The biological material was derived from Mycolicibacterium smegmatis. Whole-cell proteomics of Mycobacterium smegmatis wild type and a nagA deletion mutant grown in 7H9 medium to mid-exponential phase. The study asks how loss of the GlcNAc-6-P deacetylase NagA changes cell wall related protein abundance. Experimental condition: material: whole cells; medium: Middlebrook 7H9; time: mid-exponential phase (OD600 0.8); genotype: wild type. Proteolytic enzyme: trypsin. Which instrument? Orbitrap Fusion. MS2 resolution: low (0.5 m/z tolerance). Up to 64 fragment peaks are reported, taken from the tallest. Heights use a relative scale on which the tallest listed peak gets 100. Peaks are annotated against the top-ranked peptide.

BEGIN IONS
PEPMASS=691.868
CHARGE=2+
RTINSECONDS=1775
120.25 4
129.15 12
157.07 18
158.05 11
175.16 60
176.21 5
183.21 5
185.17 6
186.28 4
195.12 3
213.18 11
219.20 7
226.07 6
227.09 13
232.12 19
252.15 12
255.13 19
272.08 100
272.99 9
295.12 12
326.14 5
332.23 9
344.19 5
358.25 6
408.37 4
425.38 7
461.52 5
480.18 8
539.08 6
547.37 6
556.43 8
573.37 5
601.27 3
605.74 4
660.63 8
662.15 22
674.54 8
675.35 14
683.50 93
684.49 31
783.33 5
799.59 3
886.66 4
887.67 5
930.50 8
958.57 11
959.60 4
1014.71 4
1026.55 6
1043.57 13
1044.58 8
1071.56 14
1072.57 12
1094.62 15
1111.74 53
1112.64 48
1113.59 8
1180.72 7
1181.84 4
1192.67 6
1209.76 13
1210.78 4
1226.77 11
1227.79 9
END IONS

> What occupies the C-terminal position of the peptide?
Arginine, symbol R.

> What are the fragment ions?
  175.16 y1 +R
  425.38 y3 +LH
  799.59 y6 +NLF
  886.66 y7 +S
  1014.71 y8 +Q
  1111.74 y9 +P
  1226.77 y10 +D
  272.08 b2 +RD
  958.57 b8
  1071.56 b9 +L
  157.07 y1-H2O
  295.12 y2-NH3
  408.37 y3-NH3
  1094.62 y9-NH3
  1209.76 y10-NH3
  255.13 b2-NH3
  480.18 b4-NH3
  129.15 a1
  930.50 a8
  1043.57 a9
  1180.72 a10
  556.43 y9^2 or a5
  120.25 immonium F
  959.60 b8 isotope
  1072.57 b9 isotope
  1210.78 y10-NH3 isotope
  1227.79 y10 isotope

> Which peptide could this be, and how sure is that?
RDPQSNLFLHR (0.99)

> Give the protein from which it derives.
Glutamate--tRNA ligase (gltX, A0QUY7), residues 260 to 270.

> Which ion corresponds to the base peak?
Identity of m/z 272.08: b2 - the first 2 residues (RD), charge 1+.